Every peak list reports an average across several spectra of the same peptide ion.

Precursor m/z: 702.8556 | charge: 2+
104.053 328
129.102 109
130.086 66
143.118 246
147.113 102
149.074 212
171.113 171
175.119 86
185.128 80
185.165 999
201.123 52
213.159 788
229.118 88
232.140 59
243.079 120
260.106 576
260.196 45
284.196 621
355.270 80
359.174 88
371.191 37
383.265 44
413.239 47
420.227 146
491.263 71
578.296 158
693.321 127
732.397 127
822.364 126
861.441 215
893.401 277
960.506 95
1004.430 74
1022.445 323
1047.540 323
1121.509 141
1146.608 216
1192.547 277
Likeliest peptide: VIAVEAEDSAC[Carbamidomethyl]LK
Est. probability: 0.99
Monoisotopic mass: 1403.6966 Da
Cleavages seen: 11 of 12
Taxon: Escherichia coli
Residues whose order the peaks leave open: V1-I2
Fragment annotation: {"129.10": "y1-18", "130.09": "y1-17", "143.12": "internal AV-28", "147.11": "y1", "171.11": "internal AV", "185.13": "internal IA", "185.17": "a2", "201.12": "internal VE-28", "213.16": "b2", "229.12": "internal VE", "260.20": "y2", "284.20": "b3", "355.27": "a4", "371.19": "internal AVEA", "383.27": "b4", "413.24": "internal IAVE", "420.23": "y3", "491.26": "y4", "578.30": "y5", "693.32": "y6", "822.36": "y7", "893.40": "y8", "1004.43": "y9-18", "1022.45": "y9", "1121.51": "y10", "1192.55": "y11"}

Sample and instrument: Species: Escherichia coli. Fragmentation technique: HCD.